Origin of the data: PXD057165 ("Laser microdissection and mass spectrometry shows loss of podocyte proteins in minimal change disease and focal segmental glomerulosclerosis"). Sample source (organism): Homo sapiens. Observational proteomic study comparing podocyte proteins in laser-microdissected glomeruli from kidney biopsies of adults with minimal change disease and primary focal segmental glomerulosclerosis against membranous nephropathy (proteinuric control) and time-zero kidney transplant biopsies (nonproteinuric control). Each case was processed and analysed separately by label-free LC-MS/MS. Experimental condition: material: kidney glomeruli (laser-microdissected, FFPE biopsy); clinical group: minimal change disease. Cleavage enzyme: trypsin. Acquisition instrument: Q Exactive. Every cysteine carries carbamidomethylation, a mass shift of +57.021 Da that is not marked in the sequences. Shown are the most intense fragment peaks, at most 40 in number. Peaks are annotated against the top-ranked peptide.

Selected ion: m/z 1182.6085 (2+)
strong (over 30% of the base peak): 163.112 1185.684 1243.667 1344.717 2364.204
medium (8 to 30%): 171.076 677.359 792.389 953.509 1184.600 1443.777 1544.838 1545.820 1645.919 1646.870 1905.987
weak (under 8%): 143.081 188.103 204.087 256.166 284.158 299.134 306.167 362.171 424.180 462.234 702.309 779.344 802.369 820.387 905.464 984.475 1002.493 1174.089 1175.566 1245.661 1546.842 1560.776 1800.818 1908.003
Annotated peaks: y3 at 462.234; y5 at 677.359; y6 at 792.389; y7 at 905.464; y10 at 1243.667; y11 at 1344.717; y12 at 1443.777; y13 at 1544.838; y16 at 1905.987; y16 2+ at 953.509; b8 at 820.387; b7-NH3 at 702.309; b8-H2O at 802.369; b10-H2O at 1002.493; precursor-NH3 2+ at 1174.089; precursor at 2364.204; internal-SNP at 299.134; internal-PYT at 362.171
Likeliest peptide: LSGSNPYTTVTPQIIN(deam)SKWEK
Probability: 0.90
Formula: C106H166N26O35 | Monoisotopic mass: 2363.2009 Da | Precursor error: +0.7 ppm | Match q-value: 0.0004